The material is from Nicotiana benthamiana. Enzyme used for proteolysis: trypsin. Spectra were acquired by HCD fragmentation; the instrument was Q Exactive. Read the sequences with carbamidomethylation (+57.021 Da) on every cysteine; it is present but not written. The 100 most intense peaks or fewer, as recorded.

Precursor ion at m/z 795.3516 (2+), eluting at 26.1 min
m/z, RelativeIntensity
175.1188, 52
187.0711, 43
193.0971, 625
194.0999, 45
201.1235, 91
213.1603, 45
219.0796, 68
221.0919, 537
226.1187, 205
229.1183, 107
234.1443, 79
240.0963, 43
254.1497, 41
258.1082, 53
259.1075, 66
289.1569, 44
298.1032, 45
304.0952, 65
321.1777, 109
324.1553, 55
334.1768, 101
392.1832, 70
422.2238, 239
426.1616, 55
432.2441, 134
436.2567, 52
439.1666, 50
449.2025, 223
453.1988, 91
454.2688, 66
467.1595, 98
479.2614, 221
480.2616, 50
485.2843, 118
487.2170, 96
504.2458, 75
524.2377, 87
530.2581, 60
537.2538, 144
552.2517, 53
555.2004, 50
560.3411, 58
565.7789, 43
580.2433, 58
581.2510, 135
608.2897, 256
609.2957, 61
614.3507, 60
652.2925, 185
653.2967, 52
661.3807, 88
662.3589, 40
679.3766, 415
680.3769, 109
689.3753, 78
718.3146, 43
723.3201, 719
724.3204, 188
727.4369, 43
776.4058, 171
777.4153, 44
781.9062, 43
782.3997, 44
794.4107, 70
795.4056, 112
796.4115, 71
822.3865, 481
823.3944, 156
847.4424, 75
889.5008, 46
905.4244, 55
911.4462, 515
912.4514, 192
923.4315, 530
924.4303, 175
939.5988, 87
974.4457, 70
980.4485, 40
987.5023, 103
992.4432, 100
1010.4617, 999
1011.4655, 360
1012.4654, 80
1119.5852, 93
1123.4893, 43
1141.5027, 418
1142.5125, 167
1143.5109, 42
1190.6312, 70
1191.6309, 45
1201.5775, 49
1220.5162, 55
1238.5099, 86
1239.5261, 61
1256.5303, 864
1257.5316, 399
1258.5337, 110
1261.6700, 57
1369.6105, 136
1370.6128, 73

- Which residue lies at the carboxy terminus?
  K = lysine.

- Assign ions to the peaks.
  y2 at 234.1443; y3 at 321.1777; y4 at 422.2238; y5 at 537.2538; y6 at 608.2897; y7 at 723.3201; y8 at 822.3865; y9 at 923.4315; y10 at 1010.4617; y11 at 1141.5027; y12 at 1256.5303; y13 at 1369.6105; b2 at 221.0919; b3 at 334.1768; b4 at 449.2025; b5 at 580.2433; y9-H2O at 905.4244; y10-H2O at 992.4432; y11-H2O at 1123.4893; y12-H2O at 1238.5099; a2 at 193.0971; a5 at 552.2517; int DA at 187.0711; int TV at 201.1235; int MS at 219.0796; int ID at 229.1183; int YID at 392.1832; a2 isotope at 194.0999; y6 isotope at 609.2957; y7 isotope at 724.3204; y8 isotope at 823.3944; y9 isotope at 924.4303; y10 isotope at 1011.4655; y10 2nd isotope at 1012.4654; y11 isotope at 1142.5125; y11 2nd isotope at 1143.5109; y12 isotope at 1257.5316; y12 2nd isotope at 1258.5337; y13 isotope at 1370.6128

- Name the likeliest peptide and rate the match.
  GYIDMSTVDADTSSK - 99%